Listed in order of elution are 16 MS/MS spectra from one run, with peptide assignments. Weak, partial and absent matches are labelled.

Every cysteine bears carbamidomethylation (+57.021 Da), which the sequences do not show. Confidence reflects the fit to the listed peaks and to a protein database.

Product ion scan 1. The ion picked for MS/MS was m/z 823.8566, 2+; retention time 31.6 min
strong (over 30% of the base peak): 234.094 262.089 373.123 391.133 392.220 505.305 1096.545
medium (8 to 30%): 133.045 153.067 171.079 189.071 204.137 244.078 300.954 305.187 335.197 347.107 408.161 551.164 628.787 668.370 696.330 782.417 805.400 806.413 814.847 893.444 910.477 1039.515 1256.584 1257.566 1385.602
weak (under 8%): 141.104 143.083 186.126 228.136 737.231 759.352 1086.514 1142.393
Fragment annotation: -
Possible peptides: not identified
Observed mass: 1645.699 Da

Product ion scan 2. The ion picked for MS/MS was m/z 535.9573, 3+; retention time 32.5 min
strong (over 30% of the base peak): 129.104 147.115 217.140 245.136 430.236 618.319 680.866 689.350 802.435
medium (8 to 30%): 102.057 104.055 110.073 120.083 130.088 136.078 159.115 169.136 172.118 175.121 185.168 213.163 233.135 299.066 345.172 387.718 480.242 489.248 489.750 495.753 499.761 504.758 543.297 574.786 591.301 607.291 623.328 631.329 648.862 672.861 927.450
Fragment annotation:
| m/z | ion |
|---|---|
| 217.140 | a2 |
| 245.136 | b2 |
| 680.866 | y12(2+) |
| 631.329 | y11(2+) |
| 607.291 | y5 |
| 104.055 | imm(M) |
| 543.297 | y5-64 |
| 648.862 | y12-64(2+) |
| 574.786 | y10(2+) |
| 175.121 | y1 |
Possible peptides:
#1 MIVLNNGQKPM(ox)STR with an M+1 precursor: 80%
Observed mass: 1604.850 Da (M+1 peak)

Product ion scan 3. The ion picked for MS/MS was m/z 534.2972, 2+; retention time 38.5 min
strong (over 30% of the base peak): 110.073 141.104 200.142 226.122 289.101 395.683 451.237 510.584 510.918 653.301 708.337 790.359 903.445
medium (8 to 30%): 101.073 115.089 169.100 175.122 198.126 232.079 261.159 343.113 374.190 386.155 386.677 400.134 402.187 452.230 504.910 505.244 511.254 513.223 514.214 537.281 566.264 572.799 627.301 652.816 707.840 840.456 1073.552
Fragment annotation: -
Possible peptides: none found
Observed mass: 1066.580 Da

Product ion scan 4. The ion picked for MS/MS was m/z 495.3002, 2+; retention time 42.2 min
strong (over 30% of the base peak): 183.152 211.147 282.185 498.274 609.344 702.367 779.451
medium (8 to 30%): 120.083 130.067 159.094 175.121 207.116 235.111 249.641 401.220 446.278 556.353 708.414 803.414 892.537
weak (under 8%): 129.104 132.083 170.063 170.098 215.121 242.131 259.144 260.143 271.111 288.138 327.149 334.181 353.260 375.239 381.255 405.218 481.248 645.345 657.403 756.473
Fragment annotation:
| m/z | ion |
|---|---|
| 779.451 | y7 |
| 183.152 | a2 |
| 211.147 | b2 |
| 609.344 | y5 |
| 282.185 | b3 |
| 892.537 | y8 |
| 708.414 | y6 |
| 207.116 | int(YA-28) |
| 446.278 | y4 |
| 175.121 | y1 |
| 235.111 | int(YA) |
| 353.260 | a4 |
| 381.255 | b4 |
| 405.218 | int(AVYA) |
| 375.239 | y3 |
| 334.181 | int(AVY) |
| 259.144 | y2-17 |
Possible peptides:
#1 PLAVYAVTR: 99%
Calculated monoisotopic mass: 988.5706 Da | Precursor error: +15.4 ppm | Observed mass: 988.586 Da

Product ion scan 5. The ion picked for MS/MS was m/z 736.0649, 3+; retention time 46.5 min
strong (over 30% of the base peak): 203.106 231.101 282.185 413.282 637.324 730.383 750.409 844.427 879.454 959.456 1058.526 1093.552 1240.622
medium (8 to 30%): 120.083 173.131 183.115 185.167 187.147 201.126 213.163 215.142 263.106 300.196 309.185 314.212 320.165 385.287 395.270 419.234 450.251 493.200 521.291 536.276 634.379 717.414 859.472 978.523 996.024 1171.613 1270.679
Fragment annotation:
| m/z | ion |
|---|---|
| 978.523 | y9 |
| 859.472 | y16(2+) |
| 120.083 | imm(F) |
| 187.147 | a2 |
| 215.142 | b2 |
| 996.024 | y19(2+) |
Possible peptides:
#1 LTSADPAVNKETEGNVFATLK with an M+1 precursor: 30%
Observed mass: 2205.173 Da (M+1 peak)

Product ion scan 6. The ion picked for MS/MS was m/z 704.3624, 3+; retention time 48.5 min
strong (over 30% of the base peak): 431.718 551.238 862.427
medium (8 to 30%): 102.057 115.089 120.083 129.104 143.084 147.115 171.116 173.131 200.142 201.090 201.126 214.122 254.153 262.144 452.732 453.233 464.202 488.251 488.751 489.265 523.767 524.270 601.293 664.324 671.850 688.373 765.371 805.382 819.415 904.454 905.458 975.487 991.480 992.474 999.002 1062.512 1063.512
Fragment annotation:
| m/z | ion |
|---|---|
| 129.104 | y1-18 |
| 262.144 | y2 |
| 201.126 | b2 |
| 173.131 | a2 |
| 999.002 | y18(2+) |
| 688.373 | y6 |
| 147.115 | y1 |
| 819.415 | y7 |
| 601.293 | y11-18(2+) |
| 254.153 | b3-18 |
Possible peptides:
#1 ISAYTNLKDADVMAQLNDK with an M+1 precursor: 80%
#2 ISAYTN(deam)LKDADVMAQLNDK: 10%
Observed mass: 2110.065 Da (M+1 peak)

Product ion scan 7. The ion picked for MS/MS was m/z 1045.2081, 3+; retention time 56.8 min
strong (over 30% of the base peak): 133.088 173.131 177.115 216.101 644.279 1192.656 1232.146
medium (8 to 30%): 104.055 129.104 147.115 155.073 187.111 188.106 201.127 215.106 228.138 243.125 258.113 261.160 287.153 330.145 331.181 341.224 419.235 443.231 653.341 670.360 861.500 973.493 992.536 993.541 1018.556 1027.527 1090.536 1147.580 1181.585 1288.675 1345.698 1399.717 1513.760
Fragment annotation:
| m/z | ion |
|---|---|
| 216.101 | b2 |
| 1345.698 | y24(2+) |
| 1090.536 | y19(2+) |
| 330.145 | b3 |
| 443.231 | b4 |
| 670.360 | b6 |
| 261.160 | y2 |
| 129.104 | y1-18 |
| 1288.675 | y23(2+) |
| 104.055 | imm(M) |
| 341.224 | int(LNL) |
| 147.115 | y1 |
| 973.493 | y17-18(2+) |
| 188.106 | a2 |
Possible peptides:
#1 NTNLNLGLLSEDMKVDELDSSIINKDNK with an M+1 precursor: 90%
Calculated monoisotopic mass: 3131.5656 Da | Observed mass: 3132.602 Da (M+1 peak)

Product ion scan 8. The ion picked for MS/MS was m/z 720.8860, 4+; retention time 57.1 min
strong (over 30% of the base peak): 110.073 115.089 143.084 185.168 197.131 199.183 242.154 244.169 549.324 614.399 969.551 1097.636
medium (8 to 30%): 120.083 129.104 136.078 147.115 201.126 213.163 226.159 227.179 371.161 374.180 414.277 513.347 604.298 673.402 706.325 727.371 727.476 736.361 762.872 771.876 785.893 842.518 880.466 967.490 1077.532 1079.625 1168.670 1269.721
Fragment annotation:
| m/z | ion |
|---|---|
| 244.169 | y2 |
| 1097.636 | y11 |
| 143.084 | b2 |
| 115.089 | a2 |
| 242.154 | b3 |
| 110.073 | imm(H) |
| 614.399 | y6 |
| 549.324 | y11(2+) |
| 185.168 | int(VL-28) |
| 414.277 | y4 |
| 513.347 | y5 |
| 371.161 | int(PGTD) |
| 136.078 | imm(Y) |
| 1168.670 | y12 |
| 129.104 | y1-18 |
| 880.466 | y24(3+) |
| 1269.721 | y13 |
| 213.163 | int(VL) |
| 201.126 | int(SL) |
| 727.476 | y7 |
| 120.083 | imm(F) |
| 147.115 | y1 |
| 1079.625 | y11-18 |
| 1077.532 | b20(2+) |
| 226.159 | y2-18 |
| 842.518 | y8 |
Possible peptides:
#1 AAVLN(deam)DLHFESLHYTAPGTDLTVGLPK: 70%
#2 AAVLNDLHFESLHYTAPGTDLTVGLPK with an M+1 precursor: 5%
Observed mass: 2879.515 Da

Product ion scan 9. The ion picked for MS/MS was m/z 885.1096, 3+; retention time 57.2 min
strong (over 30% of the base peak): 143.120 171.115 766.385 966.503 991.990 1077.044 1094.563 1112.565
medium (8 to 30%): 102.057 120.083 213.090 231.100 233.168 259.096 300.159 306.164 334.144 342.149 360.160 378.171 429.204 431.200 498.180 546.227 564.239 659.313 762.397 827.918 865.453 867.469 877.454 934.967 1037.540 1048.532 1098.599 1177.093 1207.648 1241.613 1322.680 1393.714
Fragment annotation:
| m/z | ion |
|---|---|
| 1077.044 | y19(2+) |
| 991.990 | y17(2+) |
| 143.120 | a2 |
| 171.115 | b2 |
| 1112.565 | y20(2+) |
| 766.385 | b8-18 |
| 877.454 | y15(2+) |
| 1177.093 | y21(2+) |
| 934.967 | y16(2+) |
| 827.918 | y14(2+) |
| 1048.532 | y18(2+) |
| 300.159 | b3 |
| 259.096 | int(EE) |
| 306.164 | y2 |
| 431.200 | int(VAEM) |
| 429.204 | b4 |
| 1241.613 | y22(2+) |
| 231.100 | int(EE-28) |
| 762.397 | y13(2+) |
| 102.057 | imm(E) |
Possible peptides:
#1 GLEEAGINDVMTQVGDRYVVAEMR with an M+1 precursor: 90%
Calculated monoisotopic mass: 2651.2683 Da | Observed mass: 2652.307 Da (M+1 peak)

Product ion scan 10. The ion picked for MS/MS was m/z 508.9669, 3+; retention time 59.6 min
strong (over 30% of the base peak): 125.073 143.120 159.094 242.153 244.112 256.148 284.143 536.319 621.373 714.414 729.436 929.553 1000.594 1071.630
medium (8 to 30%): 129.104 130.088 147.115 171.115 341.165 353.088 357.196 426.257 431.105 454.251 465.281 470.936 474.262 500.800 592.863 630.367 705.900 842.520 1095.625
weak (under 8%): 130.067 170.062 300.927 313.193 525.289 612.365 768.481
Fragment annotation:
| m/z | ion |
|---|---|
| 621.373 | y12(2+) |
| 256.148 | a2 |
| 284.143 | b2 |
| 714.414 | y13(2+) |
| 536.319 | y10(2+) |
| 929.553 | y8 |
| 1071.630 | y10 |
| 143.120 | int(GI-28) |
| 159.094 | imm(W) |
| 244.112 | int(WG) |
| 242.153 | int(GIA) |
| 1000.594 | y9 |
| 729.436 | y6 |
| 171.115 | int(GI) |
| 147.115 | y1 |
| 341.165 | b3 |
| 130.088 | y1-17 |
| 630.367 | y5 |
| 129.104 | y1-18 |
| 842.520 | y7 |
| 500.800 | y9(2+) |
| 592.863 | y11(2+) |
| 474.262 | y4 |
| 357.196 | int(WGI) |
| 465.281 | y8(2+) |
| 705.900 | y13-17(2+) |
| 426.257 | a4 |
| 454.251 | b4 |
| 313.193 | int(GIAA) |
| 525.289 | b5 |
| 612.365 | y12-18(2+) |
Possible peptides:
#1 PWGIAASLVRPTEK: 99%
Calculated monoisotopic mass: 1523.8460 Da | Precursor error: +21.5 ppm | Observed mass: 1523.879 Da

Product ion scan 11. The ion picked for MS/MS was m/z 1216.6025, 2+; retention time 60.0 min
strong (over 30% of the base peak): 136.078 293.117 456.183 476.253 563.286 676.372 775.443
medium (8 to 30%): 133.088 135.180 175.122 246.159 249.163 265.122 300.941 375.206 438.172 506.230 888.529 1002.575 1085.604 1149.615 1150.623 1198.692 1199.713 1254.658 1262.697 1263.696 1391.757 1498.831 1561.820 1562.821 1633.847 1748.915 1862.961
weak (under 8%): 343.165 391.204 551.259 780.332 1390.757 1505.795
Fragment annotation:
| m/z | ion |
|---|---|
| 676.372 | y6 |
| 563.286 | y5 |
| 136.078 | imm(Y) |
| 456.183 | b3 |
| 293.117 | b2 |
| 775.443 | y7 |
| 476.253 | y4 |
| 246.159 | y2 |
| 1562.821 | y14 |
| 1150.623 | y10 13C |
| 438.172 | b3-18 |
| 1149.615 | y10 |
| 375.206 | y3 |
| 1002.575 | y9 |
| 175.122 | y1 |
| 1263.696 | y11 13C |
| 265.122 | a2 |
| 1391.757 | y12 13C |
| 1633.847 | y15 |
| 1085.604 | y10-64 |
| 888.529 | y8 |
| 1262.697 | y11 |
| 1198.692 | y11-64 |
| 506.230 | int(YIND) |
| 391.204 | int(YIN) |
| 551.259 | b4-18 |
| 343.165 | int(IND) |
| 780.332 | b6-18 |
| 1505.795 | y13 |
| 1390.757 | y12 |
Possible peptides:
#1 EYYINDAGN(deam)QIM(ox)NLVLSTEAR with an M+1 precursor: 80%
#2 EYYINDAGNQ(deam)IM(ox)NLVLSTEAR with an M+1 precursor: 5%
Observed mass: 2431.190 Da (M+1 peak)

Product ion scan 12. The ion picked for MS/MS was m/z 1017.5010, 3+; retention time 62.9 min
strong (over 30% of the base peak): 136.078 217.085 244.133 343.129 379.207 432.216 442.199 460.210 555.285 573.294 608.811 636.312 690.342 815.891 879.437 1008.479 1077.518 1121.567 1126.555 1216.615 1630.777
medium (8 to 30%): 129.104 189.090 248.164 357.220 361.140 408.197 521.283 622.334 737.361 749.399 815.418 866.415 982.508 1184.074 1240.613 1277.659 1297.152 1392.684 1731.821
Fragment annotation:
| m/z | ion |
|---|---|
| 1121.567 | y10 |
| 442.199 | int(PDTGA) |
| 573.294 | b11(2+) |
| 136.078 | imm(Y) |
| 1008.479 | y9 |
| 608.811 | b12(2+) |
| 1216.615 | b12 |
| 379.207 | y3 |
| 1077.518 | b20-17(2+) |
| 879.437 | y8 |
| 690.342 | b13(2+) |
| 982.508 | b10 |
| 248.164 | y2 |
| 1277.659 | y12 |
| 129.104 | y1-18 |
| 1392.684 | y13 |
Possible peptides:
#1 KAVNPDTGAQYAYMFDGVIENASDIMTK with an M+1 precursor: 90%
Calculated monoisotopic mass: 3048.4209 Da | Observed mass: 3049.481 Da (M+1 peak)

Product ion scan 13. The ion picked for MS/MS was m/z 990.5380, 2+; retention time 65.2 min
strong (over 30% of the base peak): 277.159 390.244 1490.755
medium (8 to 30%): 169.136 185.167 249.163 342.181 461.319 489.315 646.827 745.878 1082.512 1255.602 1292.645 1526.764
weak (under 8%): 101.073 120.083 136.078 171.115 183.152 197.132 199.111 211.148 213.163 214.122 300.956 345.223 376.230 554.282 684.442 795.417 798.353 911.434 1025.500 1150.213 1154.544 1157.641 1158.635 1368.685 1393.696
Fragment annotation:
| m/z | ion |
|---|---|
| 277.159 | b2 |
| 390.244 | b3 |
| 1490.755 | y13 |
| 646.827 | y11(2+) |
| 249.163 | a2 |
| 1292.645 | y11 |
| 745.878 | y13(2+) |
| 185.167 | int(LV-28) |
| 461.319 | a4 |
| 489.315 | b4 |
| 1082.512 | y9 |
| 169.136 | int(VP-28) |
| 554.282 | y4 |
| 120.083 | imm(F) |
| 199.111 | int(PT) |
| 376.230 | int(YLV) |
| 197.132 | int(VP) |
| 171.115 | int(IG) |
| 183.152 | int(PI-28) |
| 213.163 | int(LV) |
| 136.078 | imm(Y) |
| 795.417 | y14(2+) |
| 911.434 | y7 |
| 1393.696 | y12 |
| 211.148 | int(PI) |
| 798.353 | y6 |
Possible peptides:
#1 LYLVPTPIGNLEDMTFR with an M+1 precursor: 99%
Calculated monoisotopic mass: 1978.0234 Da | Observed mass: 1979.061 Da (M+1 peak)

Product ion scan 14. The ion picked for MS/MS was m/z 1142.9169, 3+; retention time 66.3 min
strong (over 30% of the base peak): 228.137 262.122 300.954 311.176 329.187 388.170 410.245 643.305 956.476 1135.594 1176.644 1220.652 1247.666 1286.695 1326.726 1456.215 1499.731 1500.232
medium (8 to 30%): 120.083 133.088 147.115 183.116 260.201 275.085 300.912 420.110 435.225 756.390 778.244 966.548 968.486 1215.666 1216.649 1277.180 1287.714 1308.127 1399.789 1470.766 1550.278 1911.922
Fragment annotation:
| m/z | ion |
|---|---|
| 1500.232 | y26(2+) 13C |
| 329.187 | b3 |
| 228.137 | b2 |
| 1456.215 | y25(2+) |
| 311.176 | b3-18 |
| 1499.731 | y26(2+) |
| 410.245 | b4-18 |
| 968.486 | y9 |
| 120.083 | imm(F) |
| 147.115 | y1 |
| 435.225 | y4 |
Possible peptides:
#1 INTVSPTVLDESWSIYKDYFVGFETVSSNK with an M+1 precursor: 60%
Observed mass: 3425.729 Da (M+1 peak)

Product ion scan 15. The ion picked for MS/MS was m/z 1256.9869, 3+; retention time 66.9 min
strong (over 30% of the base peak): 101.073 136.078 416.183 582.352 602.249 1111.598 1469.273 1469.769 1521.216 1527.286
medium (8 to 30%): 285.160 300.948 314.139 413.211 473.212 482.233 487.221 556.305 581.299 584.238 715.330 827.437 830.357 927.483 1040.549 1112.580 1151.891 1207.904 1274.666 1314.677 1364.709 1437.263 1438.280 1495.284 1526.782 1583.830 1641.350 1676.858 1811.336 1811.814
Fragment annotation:
| m/z | ion |
|---|---|
| 1469.769 | y25(2+) |
| 1527.286 | y26(2+) |
| 136.078 | imm(Y) |
| 602.249 | b6 |
| 416.183 | b4 |
| 101.073 | imm(Q) |
| 582.352 | y4 |
| 715.330 | b7 |
| 1495.284 | y26-64(2+) |
| 584.238 | b6-18 |
| 830.357 | b8 |
| 1583.830 | y27(2+) |
| 487.221 | b5 |
| 1364.709 | y23(2+) |
| 1676.858 | y29(2+) |
| 1641.350 | y28(2+) |
Possible peptides:
#1 ASQEADIDPIVDAQLM(ox)YAIEN(deam)ESVVRPVDFFIR with an M+1 precursor: 45%
#2 ASQEADIDPIVDAQ(deam)LM(ox)YAIENESVVRPVDFFIR with an M+1 precursor: 10%
Observed mass: 3767.939 Da (M+1 peak)

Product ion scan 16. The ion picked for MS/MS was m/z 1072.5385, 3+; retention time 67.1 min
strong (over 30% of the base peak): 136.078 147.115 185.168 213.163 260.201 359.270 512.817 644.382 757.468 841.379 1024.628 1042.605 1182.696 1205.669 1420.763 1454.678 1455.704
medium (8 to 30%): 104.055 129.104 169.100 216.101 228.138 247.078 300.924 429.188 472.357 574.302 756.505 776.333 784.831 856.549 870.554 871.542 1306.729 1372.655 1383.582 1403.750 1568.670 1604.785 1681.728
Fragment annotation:
| m/z | ion |
|---|---|
| 1042.605 | y10 |
| 185.168 | int(LV-28) |
| 213.163 | int(LV) |
| 1205.669 | y11 |
| 136.078 | imm(Y) |
| 260.201 | y2 |
| 841.379 | b14(2+) |
| 1420.763 | y13 |
| 147.115 | y1 |
| 359.270 | y3 |
| 1306.729 | y12 |
| 247.078 | b2 |
| 228.138 | int(NL) |
| 870.554 | y8 |
| 784.831 | b13(2+) |
| 216.101 | int(NT) |
| 104.055 | imm(M) |
| 129.104 | y1-18 |
| 1383.582 | b11 |
| 472.357 | y4 |
| 1568.670 | b13 |
| 756.505 | y7 |
Possible peptides:
#1 MDMSLTMCHLYANLLNTYGDNGNLLVLK with an M+1 precursor: 90%
Calculated monoisotopic mass: 3213.5331 Da | Observed mass: 3214.594 Da (M+1 peak)

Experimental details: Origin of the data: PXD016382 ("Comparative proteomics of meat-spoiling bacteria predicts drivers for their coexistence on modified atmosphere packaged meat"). Recorded for this sample: material: bacterial cells; medium: meat simulation medium; time: exponential growth phase. Digestion protease: trypsin. Instrument: Q Exactive HF-X; fragmentation: HCD.